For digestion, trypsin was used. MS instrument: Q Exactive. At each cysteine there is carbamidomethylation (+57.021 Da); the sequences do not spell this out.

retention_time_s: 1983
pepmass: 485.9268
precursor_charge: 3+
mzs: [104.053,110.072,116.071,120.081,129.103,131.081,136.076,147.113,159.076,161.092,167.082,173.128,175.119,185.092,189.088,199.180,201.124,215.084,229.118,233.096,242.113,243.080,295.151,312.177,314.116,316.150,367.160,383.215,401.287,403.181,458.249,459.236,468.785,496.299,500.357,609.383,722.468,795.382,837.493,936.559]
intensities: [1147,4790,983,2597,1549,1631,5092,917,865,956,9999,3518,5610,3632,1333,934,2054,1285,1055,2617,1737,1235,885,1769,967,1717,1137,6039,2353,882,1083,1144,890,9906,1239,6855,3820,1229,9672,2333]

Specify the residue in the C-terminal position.
It is arginine (R).

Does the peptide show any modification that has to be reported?
No, none.

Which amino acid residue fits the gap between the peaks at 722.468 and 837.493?
The distance between the peaks is 115.025, which fits the residue mass of aspartate (D), 115.027.

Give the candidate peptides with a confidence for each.
EMASTVDLLLAHR
Estimated confidence: 0.99
Other contenders: -

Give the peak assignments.
imm(M) 104.053, imm(H) 110.072, int. AS-CO 131.081, int. AS 159.076, int. ST-CO 161.092, int. TV-CO 173.128, y1 175.119, int. ST 189.088, int. TV 201.124, int. DL 229.118, a2 233.096, b2-H2O 243.080, y2-NH3 295.151, y2 312.177, b3-H2O 314.116, int. TVD 316.150, y3 383.215, int. STVD 403.181, y8++ 468.785, y4 496.299, y5 609.383, y6 722.468, y7 837.493, y8 936.559